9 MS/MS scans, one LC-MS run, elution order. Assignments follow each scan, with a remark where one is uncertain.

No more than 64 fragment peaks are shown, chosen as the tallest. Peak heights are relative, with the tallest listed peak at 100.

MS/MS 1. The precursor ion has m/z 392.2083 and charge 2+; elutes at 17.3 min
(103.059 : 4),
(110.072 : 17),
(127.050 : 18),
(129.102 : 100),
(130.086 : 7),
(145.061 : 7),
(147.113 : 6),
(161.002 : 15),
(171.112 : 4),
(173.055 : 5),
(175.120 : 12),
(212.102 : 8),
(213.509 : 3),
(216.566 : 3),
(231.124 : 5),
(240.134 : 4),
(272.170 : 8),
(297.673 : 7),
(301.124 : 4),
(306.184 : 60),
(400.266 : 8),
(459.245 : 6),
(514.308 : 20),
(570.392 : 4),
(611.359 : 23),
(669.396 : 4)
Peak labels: y5++ (306.184), y5 (611.359), y4 (514.308), y1 (175.120), y3 (400.266), y2 (272.170), int PN (212.102), y5-NH3++ (297.673), a2 (145.061), b2 (173.055)
Assignment: GDPNKPR
Confidence in the match: 99%
Modified residues: none | Calculated mass: 782.4035 Da | Precursor error: -1.9 ppm | Backbone bonds with an ion: 5 of 6 | Source protein: High mobility group protein B2 (HMGB2, P26583) | Stretches of unproven order: G1-D2

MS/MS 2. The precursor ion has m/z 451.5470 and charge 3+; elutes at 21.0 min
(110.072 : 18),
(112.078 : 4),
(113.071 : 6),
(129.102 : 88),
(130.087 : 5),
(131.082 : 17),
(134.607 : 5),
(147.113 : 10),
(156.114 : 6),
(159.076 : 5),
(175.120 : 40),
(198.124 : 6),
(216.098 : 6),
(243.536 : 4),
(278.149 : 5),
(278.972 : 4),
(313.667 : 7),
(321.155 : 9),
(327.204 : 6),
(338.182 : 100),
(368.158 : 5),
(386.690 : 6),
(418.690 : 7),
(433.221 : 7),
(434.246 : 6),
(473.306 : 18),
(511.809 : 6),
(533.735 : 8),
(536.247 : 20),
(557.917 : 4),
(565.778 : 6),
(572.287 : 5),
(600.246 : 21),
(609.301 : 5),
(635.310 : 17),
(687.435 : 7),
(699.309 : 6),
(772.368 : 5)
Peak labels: y2 (338.182), y1 (175.120), y4 (600.246), y4-CH4SO (536.247), imm(H) (110.072), y5-CH4SO (635.310), a2 (131.082), y2-NH3 (321.155), y8++ (533.735), y6++ (418.690), y5 (699.309), y6-CH4SO++ (386.690), int ETH (368.158), b2 (159.076)
Assignment: ASKETHVM(+15.99)DYR
Confidence in the match: 99%
Modified residues: oxidation on M8 | Calculated mass: 1351.6190 Da | Precursor error: +0.1 ppm | Backbone bonds with an ion: 7 of 10 | Source protein: Proteasome activator complex subunit 2 (PSME2, Q9UL46) | Stretches of unproven order: A1-S2, E4-T5, M8-D9

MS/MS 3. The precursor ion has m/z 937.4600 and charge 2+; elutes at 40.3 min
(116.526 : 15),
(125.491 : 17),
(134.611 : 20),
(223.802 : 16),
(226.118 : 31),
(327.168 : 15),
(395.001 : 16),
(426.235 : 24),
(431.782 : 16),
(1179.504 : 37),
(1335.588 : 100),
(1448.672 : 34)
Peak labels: y13 (1335.588), y11 (1179.504), y14 (1448.672), int PQ (226.118), b4 (426.235), b3 (327.168)
Assignment: TPQVIGVMQSQNSSAGNR
Confidence in the match: 60%

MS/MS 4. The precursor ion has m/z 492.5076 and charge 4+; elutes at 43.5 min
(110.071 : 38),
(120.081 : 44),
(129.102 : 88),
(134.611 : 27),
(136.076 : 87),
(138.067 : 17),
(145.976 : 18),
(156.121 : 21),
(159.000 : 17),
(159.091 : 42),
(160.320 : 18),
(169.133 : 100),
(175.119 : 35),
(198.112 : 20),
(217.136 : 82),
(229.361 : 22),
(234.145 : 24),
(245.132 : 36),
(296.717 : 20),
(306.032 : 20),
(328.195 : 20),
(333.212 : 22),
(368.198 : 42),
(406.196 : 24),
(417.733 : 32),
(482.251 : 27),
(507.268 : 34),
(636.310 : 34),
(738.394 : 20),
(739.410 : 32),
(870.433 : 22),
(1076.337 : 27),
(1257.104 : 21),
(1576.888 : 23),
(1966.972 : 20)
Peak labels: imm(F) (120.081), b7++ (368.198), imm(H) (110.071), y1 (175.119), y5 (636.310), y4 (507.268), b8++ (417.733), b9++ (482.251), y16++ (870.433)
Assignment: ARAHGLEVEPSALEQGFR
Confidence in the match: 90%
Modified residues: none | Calculated mass: 1966.0021 Da | Precursor error: -0.4 ppm | Backbone bonds with an ion: 7 of 17 | Source protein: Haloacid dehalogenase-like hydrolase domain-containing protein 3 (HDHD3, Q9BSH5) | Stretches of unproven order: A1-R2, A3-E7, P10-L13, Q15-F17

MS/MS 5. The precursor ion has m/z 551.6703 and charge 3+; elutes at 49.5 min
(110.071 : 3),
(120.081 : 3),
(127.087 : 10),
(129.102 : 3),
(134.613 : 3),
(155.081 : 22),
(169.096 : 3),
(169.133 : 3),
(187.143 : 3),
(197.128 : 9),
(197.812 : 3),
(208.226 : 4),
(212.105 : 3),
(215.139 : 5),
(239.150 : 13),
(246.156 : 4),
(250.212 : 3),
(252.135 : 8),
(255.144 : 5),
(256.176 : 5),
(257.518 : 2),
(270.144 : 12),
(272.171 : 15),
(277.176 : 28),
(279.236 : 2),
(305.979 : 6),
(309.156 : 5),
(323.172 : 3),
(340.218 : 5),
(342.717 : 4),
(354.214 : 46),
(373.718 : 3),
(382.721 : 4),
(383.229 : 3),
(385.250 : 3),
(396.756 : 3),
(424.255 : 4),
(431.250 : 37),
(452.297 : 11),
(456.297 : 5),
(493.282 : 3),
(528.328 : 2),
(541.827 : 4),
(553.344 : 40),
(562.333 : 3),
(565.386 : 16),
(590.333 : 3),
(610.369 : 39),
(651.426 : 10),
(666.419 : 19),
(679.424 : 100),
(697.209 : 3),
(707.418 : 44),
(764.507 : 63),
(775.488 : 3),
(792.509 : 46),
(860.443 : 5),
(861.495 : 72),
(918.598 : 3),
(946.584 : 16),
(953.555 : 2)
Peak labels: b6 (679.424), y9 (861.495), b7 (792.509), y7++ (354.214), y7 (707.418), y5 (553.344), y6 (610.369), y9++ (431.250), y5++ (277.176), int PG (155.081), b9 (946.584), b5 (565.386), y2 (272.171), b2-NH3 (239.150), b4 (452.297), a6 (651.426), int PG-CO (127.087), int PV (197.128), int PGP (252.135), b2 (256.176), int PGPG (309.156), y2-NH3 (255.144), b6++ (340.218), y4 (456.297), y8++ (382.721), int PVLN (424.255), b11-H2O++ (541.827), int PV-CO (169.133), int PGPA (323.172), y3 (385.250), int PA (169.096), b7++ (396.756), int GPG (212.105), b7-NH3 (775.488), b2-NH3++ (120.081)
Assignment: VRPVLNLPGPGPALPR
Confidence in the match: 99%
Modified residues: none | Calculated mass: 1651.9886 Da | Precursor error: +0.3 ppm | Backbone bonds with an ion: 12 of 15 | Source protein: Uncharacterized protein MISP3 (MISP3, Q96FF7) | Stretches of unproven order: V1-R2, P3-V4, P15-R16

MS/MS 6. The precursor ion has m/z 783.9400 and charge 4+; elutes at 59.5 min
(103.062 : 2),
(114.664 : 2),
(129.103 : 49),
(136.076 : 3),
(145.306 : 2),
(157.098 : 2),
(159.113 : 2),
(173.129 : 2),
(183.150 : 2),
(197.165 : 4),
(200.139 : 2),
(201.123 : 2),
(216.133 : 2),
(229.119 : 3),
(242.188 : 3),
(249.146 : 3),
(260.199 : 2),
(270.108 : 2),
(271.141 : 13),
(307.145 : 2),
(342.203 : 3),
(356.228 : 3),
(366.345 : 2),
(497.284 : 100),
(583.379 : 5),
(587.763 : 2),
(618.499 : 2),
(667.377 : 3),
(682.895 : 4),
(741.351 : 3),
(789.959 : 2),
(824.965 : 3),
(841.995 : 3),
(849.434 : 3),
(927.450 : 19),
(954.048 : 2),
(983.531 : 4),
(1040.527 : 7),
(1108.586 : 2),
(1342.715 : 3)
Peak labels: y4 (497.284), int GV-CO (129.103), y8 (927.450), y9 (1040.527), b5 (583.379), b13++ (682.895), y18-NH3++ (983.531), int IEV (342.203), y6 (741.351), b2 (242.188), b16-NH3++ (824.965), int EV (229.119), y4++ (249.146), b15++ (789.959), b18++ (954.048), int SK (216.133), int LS (201.123), int LS-CO (173.129), int PGD (270.108), int GV (157.098)
Assignment: KIEVIKPGDLGVDLTSKLSVISVEDPPQR
Confidence in the match: 90%
Modified residues: none | Calculated mass: 3131.7442 Da | Precursor error: -4.2 ppm | Backbone bonds with an ion: 9 of 28 | Source protein: Electron transfer flavoprotein subunit beta (ETFB, P38117) | Stretches of unproven order: K1-I2, E3-I5, K6-D13, L14-T15, S16-L18, S19-V20, S22-V23, E24-D25, P26-R29

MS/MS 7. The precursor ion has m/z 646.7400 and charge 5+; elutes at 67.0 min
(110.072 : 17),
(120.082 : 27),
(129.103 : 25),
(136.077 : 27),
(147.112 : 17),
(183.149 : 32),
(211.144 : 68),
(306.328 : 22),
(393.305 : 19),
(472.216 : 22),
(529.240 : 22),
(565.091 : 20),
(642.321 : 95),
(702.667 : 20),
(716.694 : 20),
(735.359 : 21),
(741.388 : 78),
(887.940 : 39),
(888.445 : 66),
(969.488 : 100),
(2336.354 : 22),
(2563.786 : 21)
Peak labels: b9 (969.488), b6 (642.321), b7 (741.388), int LP (211.144), y15++ M+1 (888.445), y15++ (887.940), int LP-CO (183.149), imm(Y) (136.077), imm(F) (120.082), y1-H2O (129.103), b5 (529.240), b4 (472.216), y12++ (735.359), y18+++ (716.694), imm(H) (110.072), y1 (147.112)
Assignment: RAEDGIVLDLPLYPAHPQDFHEVEDLIK
Confidence in the match: 90%
Modified residues: none | Calculated mass: 3228.6455 Da | Precursor error: +5.6 ppm | Backbone bonds with an ion: 9 of 27 | Source protein: Phenazine biosynthesis-like domain-containing protein (PBLD, P30039) | Stretches of unproven order: R1-D4, L8-D9, P11-Y13, P14-H16, P17-I27

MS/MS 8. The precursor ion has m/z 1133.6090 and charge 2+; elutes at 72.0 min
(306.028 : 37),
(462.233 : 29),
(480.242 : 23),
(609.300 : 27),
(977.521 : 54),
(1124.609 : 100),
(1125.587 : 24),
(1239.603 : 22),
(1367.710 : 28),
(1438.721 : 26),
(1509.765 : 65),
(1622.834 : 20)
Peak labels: prec-H2O++ (1124.609), y14 (1509.765), y9 (977.521), int AKFD (462.233), y12 (1367.710), b5-NH3 (480.242), y11 (1239.603)
Assignment: QPGITFIAAKFDGILGMAYPR
Confidence in the match: 60%

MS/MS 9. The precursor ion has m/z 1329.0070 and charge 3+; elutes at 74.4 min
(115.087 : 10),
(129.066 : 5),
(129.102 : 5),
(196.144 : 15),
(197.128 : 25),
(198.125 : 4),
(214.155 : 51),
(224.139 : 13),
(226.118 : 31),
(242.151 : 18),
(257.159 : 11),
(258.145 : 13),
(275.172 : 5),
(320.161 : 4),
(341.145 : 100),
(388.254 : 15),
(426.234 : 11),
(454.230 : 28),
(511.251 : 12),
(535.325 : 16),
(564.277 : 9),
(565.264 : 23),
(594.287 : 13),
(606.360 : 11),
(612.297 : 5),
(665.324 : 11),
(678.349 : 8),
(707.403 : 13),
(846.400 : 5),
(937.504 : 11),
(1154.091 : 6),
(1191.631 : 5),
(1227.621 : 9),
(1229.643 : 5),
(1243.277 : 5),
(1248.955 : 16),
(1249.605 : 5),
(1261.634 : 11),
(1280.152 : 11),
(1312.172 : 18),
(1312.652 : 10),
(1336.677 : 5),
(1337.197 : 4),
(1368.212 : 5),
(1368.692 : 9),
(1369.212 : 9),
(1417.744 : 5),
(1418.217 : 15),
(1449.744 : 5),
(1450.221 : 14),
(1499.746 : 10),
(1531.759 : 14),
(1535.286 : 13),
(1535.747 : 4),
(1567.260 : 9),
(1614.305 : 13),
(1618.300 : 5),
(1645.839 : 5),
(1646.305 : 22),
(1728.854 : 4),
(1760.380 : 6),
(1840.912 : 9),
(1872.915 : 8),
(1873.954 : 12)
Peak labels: int PQD (341.145), a2 (214.155), int LPQD (454.230), b5-NH3 (565.264), b2 (242.151), y4 (535.325), y3 (388.254), b2-H2O (224.139), y2-NH3 (258.145), y6 (707.403), int PQDLG (511.251), y17++ (937.504), y2-H2O (257.159), y5 (606.360), b5-H2O (564.277), b6-NH3 (678.349), y30++ (1645.839), int PQDLGT (612.297), y2 (275.172), y1-H2O (129.102), y11 (1191.631), y26++ (1449.744), y25++ (1368.212), y26-CH4SO++ (1417.744), int TAF (320.161)
Assignment: QLPQDLGTAYYLTSQAM(+15.99)VDNLALRDGQEGITAFLQK
Confidence in the match: 90%
Modified residues: oxidation on M17 | Calculated mass: 3983.9939 Da | Precursor error: +1.3 ppm | Backbone bonds with an ion: 11 of 35 | Source protein: Enoyl-CoA hydratase domain-containing protein 3, mitochondrial (ECHDC3, Q96DC8) | Stretches of unproven order: Q1-L2, P3-L6, G7-Y10, L12-D19, N20-D25, G26-I30, Q35-K36

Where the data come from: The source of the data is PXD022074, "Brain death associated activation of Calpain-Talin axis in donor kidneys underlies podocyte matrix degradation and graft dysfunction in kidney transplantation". Material from Homo sapiens was analysed. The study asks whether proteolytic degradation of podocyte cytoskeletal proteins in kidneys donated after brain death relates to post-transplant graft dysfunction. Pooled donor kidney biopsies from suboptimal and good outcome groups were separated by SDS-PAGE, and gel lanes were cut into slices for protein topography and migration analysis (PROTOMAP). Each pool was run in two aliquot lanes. Sample conditions: run type: fraction series; material: kidney cortex biopsy, pooled; fraction: gel slice 18. The protein sample was treated with trypsin for digestion. Measurements were performed with Q Exactive HF as the instrument.